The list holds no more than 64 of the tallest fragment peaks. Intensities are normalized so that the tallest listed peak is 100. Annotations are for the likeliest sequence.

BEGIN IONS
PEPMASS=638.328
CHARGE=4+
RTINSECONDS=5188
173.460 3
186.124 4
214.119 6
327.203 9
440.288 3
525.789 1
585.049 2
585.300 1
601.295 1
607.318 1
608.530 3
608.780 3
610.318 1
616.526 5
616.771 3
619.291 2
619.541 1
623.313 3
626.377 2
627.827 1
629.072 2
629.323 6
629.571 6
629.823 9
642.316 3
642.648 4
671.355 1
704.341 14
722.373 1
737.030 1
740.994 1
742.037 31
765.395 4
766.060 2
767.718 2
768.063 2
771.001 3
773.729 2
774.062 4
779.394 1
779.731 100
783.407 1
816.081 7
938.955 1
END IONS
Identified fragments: 525.789 = y9(2+) | 607.318 = y10(2+) +Y | 671.355 = y11(2+) +Q | 765.395 = y13(2+) +ST | 585.300 = y15(3+) +HS | 623.313 = y16(3+) +N | 642.316 = y17(3+) +G | 704.341 = y18(3+) +W | 742.037 = y19(3+) +I | 779.731 = y20(3+) +I | 585.049 = y20(4+) | 214.119 = b2 +NV | 327.203 = b3 +I | 440.288 = b4 +I | 626.377 = b5 +W | 186.124 = a2 | 642.648 = y17(3+) iso1
Leading candidate: NVIIWGNHSSTQYPDVNHAK[Carbamyl]VK
Posterior probability: 25%
Runners-up: NVIIWGNHSSTQYPDVNHAKVK[Carbamyl] (confidence 15%)
Neutral mass: 2549.283 Da

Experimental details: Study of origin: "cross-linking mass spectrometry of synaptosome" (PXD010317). Material from Mus musculus was analysed. Proteolysis was carried out with trypsin. The fragmentation method was CID, and the measurements were made on LTQ Orbitrap Elite.